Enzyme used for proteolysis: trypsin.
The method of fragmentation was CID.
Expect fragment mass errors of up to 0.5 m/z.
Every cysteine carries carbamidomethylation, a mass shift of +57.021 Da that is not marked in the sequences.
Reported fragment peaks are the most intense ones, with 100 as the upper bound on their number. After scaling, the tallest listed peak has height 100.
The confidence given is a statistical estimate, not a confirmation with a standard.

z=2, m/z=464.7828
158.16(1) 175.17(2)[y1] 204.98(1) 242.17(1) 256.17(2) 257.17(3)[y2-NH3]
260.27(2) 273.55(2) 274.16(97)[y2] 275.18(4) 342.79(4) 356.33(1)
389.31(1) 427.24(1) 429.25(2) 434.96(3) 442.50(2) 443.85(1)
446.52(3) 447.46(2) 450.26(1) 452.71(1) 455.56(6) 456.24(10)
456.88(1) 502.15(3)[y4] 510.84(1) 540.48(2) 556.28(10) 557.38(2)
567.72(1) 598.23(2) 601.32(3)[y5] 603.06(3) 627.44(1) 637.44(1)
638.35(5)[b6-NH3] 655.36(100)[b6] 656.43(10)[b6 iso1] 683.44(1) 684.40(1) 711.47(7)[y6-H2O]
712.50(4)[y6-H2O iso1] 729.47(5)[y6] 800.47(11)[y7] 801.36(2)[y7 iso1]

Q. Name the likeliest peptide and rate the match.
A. KAQVIDVR
How sure: very strong, 99%